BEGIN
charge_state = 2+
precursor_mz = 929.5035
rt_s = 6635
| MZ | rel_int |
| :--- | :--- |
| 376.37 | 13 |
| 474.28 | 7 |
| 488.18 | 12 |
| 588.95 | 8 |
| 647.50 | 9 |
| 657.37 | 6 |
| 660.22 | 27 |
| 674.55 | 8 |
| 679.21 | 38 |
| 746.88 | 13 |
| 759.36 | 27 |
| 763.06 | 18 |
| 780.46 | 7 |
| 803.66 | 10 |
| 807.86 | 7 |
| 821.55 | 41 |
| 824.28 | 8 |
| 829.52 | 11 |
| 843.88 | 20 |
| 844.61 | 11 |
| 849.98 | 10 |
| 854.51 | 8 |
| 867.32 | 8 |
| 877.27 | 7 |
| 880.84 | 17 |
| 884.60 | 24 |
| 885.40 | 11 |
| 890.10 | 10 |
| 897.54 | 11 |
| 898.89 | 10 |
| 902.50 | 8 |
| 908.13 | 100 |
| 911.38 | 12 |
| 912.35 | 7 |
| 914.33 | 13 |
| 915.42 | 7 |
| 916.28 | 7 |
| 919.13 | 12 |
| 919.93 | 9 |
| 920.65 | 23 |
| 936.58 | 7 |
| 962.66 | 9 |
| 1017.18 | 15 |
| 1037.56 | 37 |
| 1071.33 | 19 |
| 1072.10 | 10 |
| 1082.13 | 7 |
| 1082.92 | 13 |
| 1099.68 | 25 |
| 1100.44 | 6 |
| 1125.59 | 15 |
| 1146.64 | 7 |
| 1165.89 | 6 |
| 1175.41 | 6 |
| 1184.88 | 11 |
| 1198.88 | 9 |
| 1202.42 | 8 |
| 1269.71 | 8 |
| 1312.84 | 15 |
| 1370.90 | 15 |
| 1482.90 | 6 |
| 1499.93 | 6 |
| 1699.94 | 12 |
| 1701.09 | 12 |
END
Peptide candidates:
#1 [+229.1629]-EQ[+0.9840]TAVYDFQGLK[+229.1629] (0.98)
Chemical formula: C79[13C]8H134N16[15N]2O26
Theoretical neutral mass: 1856.9926 Da
Backbone bonds with an ion: 10 of 11
Precursor neutral mass: 1856.992 Da
Residues whose order the peaks leave open: G10-L11
Explained peaks: {"376.37": "y1", "674.55": "y4", "821.55": "y5", "936.58": "y6", "1099.68": "y7", "1198.88": "y8", "1269.71": "y9", "1370.90": "y10", "1499.93": "y11", "488.18": "b2", "660.22": "b4", "759.36": "b5", "1037.56": "b7", "1312.84": "b9", "657.37": "y4-NH3", "803.66": "y5-H2O", "920.65": "precursor-H2O(2+)"}

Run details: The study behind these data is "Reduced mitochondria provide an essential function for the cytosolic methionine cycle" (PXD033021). organism=Paratrimastix pyriformis. Experimental condition: material: cells; tmt channels: differential centrifugation subcellular fractions (LOPIT). Enzyme: trypsin. The spectra come from Orbitrap Fusion, and fragmentation was by CID. Fragments were measured at unit resolution, so match them within 0.5 m/z.